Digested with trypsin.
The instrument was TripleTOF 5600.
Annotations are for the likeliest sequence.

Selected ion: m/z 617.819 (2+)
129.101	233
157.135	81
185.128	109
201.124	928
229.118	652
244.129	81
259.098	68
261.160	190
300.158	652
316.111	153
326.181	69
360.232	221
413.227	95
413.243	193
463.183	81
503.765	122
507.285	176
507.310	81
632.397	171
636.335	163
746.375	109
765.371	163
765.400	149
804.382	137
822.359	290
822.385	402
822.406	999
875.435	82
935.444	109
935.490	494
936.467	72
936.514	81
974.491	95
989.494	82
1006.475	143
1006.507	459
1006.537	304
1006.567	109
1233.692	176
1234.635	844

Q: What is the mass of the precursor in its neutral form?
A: In daltons, 1233.623, from (m/z − 1.00728) × 2.

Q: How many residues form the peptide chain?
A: 11 residues in total.

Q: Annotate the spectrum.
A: 261.160 y2 +NK; 507.285 y4 +FV; 636.335 y5 +E; 765.371 y6 +E; 822.406 y7 +G; 935.490 y8 +L; 1006.507 y9 +A; 503.765 y9++; 229.118 b2 +DI; 300.158 b3 +A; 413.243 b4 +L; 974.491 b9; 129.101 y1-H2O; 244.129 y2-NH3; 804.382 y7-H2O; 989.494 y9-NH3; 201.124 a2; 1234.635 precursor; 157.135 int(IA-CO); 185.128 int(IA); 463.183 int(GEEF)

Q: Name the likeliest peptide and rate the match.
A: DIALGEEFVNK, 99%

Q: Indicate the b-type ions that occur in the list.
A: b2, b3, b4 and b9.

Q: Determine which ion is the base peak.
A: Peak at m/z 822.406, assigned y7: the last 7 residues (GEEFVNK), charge 1+.

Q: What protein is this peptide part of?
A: Malate dehydrogenase (mdh, P61891, Escherichia coli), residues 302 to 312.